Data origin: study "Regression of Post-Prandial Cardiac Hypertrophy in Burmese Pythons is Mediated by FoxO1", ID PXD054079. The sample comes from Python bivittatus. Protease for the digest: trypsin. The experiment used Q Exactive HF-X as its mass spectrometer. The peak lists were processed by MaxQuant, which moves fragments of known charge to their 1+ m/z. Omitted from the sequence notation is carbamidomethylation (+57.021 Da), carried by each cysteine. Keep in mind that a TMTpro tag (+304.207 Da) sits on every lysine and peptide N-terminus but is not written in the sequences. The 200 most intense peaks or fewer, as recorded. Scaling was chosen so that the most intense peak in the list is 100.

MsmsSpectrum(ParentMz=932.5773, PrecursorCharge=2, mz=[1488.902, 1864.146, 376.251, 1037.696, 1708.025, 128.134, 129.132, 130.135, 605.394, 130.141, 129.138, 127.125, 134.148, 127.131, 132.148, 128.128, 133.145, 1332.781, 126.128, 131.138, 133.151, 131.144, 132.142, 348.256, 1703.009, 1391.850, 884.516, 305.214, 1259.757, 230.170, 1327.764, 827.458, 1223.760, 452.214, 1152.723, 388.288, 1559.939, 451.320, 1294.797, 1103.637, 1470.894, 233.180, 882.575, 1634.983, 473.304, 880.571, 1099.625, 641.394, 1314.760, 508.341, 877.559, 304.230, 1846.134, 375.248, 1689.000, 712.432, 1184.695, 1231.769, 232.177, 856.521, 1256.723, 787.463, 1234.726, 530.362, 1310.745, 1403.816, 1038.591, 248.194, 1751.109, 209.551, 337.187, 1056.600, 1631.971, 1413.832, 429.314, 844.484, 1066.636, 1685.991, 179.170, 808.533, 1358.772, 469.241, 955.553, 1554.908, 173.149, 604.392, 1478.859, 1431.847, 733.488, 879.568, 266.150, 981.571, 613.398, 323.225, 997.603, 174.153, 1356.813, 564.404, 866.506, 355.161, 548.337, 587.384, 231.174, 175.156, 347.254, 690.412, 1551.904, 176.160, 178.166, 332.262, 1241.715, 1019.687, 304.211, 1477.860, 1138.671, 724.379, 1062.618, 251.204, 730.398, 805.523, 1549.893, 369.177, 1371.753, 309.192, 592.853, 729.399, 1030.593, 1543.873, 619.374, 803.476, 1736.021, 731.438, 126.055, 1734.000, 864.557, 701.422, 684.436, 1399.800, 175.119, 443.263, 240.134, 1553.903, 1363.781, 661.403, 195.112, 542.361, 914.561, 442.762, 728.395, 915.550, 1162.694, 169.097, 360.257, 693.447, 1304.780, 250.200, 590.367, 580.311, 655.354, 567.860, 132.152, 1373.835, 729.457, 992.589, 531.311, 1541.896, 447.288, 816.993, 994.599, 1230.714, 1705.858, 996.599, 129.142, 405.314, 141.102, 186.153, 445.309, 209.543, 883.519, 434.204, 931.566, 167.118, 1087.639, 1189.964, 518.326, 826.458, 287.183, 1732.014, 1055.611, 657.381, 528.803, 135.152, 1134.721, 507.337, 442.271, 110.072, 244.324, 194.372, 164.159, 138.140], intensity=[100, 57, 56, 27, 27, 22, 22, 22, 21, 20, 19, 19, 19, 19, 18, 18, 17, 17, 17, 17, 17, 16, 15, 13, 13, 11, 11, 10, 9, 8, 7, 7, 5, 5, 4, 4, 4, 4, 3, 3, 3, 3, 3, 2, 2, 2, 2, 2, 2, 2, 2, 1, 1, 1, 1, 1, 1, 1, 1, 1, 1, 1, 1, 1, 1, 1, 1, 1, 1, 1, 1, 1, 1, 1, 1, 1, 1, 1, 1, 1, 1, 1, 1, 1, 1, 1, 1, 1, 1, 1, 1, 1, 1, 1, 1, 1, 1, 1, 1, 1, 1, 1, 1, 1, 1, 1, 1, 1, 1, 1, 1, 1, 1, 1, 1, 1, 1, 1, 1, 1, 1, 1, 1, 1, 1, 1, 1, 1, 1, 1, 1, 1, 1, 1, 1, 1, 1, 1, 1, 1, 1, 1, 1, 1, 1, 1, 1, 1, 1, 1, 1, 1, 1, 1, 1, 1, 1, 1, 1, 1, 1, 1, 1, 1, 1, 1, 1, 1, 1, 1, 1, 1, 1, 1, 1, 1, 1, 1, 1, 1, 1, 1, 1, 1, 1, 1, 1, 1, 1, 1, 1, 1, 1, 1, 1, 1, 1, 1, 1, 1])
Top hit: APPAADKPGK, 0.99
PTMs: only the fixed ones
Backbone bonds with an ion: 9 of 9
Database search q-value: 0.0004
Protein: Synaptopodin-2 (SYNPO2, A0A9F2R280)
Position in protein: 1131-1140
Measured neutral mass: 1863.140 Da
Residues whose order the peaks leave open: none
Peak assignments: 1488.90: y9+, 1864.15: precursor+, 376.25: b1+, 1037.70: y4+, 128.13: reporter ion, 129.13: reporter ion, 130.14: reporter ion, 605.39: y3+, 130.14: reporter ion, 129.14: reporter ion, 127.13: reporter ion, 134.15: reporter ion, 127.13: reporter ion, 132.15: reporter ion, 128.13: reporter ion, 133.15: reporter ion, 126.13: reporter ion, 131.14: reporter ion, 133.15: reporter ion, 131.14: reporter ion, 132.14: reporter ion, 348.26: a1+, 1391.85: y8+, 884.52: internal-PPAADK, 305.21: whole tag, 1259.76: b7+, 827.46: b6+, 1223.76: y6+, 452.21: internal-PPAAD, 1152.72: y5+, 451.32: y1+, 1294.80: y7+, 1470.89: y9-H2O+, 473.30: b2+, 641.39: b4+, 508.34: y2+, 712.43: b5+, 1231.77: a7+, 787.46: internal-PAADK, 530.36: internal-KP, 337.19: internal-PPAA, 1413.83: b9+, 266.15: internal-PPA, 613.40: a4+, 1356.81: b8+, 355.16: internal-PAAD, 548.34: internal-DK, 587.38: y3-H2O+, 690.41: internal-AADK, 1019.69: y4-H2O+, 619.37: internal-ADK, 684.44: a5+, 240.13: internal-PAA, 195.11: internal-PP, 542.36: a3+, 169.10: internal-PA, 567.86: y5-H2O++, 132.15: reporter ion, 1373.84: y8-H2O+, 129.14: reporter ion, 141.10: internal-PA-CO, 445.31: a2+, 167.12: internal-PP-CO, 135.15: reporter ion, 1134.72: y5-H2O+